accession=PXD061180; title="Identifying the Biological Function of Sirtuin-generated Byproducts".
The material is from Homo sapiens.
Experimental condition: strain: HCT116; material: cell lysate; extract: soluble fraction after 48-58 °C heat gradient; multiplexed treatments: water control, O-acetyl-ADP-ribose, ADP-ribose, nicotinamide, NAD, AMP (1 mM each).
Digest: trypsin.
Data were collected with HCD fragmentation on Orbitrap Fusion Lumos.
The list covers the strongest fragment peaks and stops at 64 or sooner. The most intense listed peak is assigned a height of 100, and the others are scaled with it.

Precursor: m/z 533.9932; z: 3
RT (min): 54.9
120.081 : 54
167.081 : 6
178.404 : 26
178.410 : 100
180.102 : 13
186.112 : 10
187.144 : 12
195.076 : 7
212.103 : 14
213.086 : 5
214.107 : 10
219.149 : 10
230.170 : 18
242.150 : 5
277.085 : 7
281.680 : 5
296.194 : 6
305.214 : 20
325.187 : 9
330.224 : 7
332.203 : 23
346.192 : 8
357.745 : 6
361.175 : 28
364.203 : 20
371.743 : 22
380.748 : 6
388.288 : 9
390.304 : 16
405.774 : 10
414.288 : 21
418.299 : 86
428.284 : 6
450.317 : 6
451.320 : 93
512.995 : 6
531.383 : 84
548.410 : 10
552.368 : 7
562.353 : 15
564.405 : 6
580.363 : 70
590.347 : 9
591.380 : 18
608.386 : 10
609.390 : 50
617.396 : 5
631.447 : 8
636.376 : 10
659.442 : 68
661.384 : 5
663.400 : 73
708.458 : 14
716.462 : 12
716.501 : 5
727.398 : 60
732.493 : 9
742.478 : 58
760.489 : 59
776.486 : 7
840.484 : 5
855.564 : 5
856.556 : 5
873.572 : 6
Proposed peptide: [TMTpro]-ILQTIM[Oxidation]EK[TMTpro] - near certain
Mods: a TMTpro tag on the N-terminus, oxidation on M6 and a TMTpro tag on K8
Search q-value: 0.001
Protein match: 26S proteasome non-ATPase regulatory subunit 2 (PSMD2, Q13200)
Taxon: Homo sapiens
Residues whose order the peaks leave open: none
Peaks accounted for:
451.320 y1
418.299 b1
531.383 b2
663.400 y3-CH4SO
580.363 y2
659.442 b3
727.398 y3
760.489 b4
742.478 b4-H2O
332.203 y3-CH4SO++
305.214 cleaved tag
364.203 y3++
390.304 a1
562.353 y2-H2O
732.493 a4
631.447 a3
277.085 internal M[Oxidation]E
776.486 y4-CH4SO
873.572 b5
242.150 internal LQ
840.484 y4
281.680 y2-H2O++
855.564 b5-H2O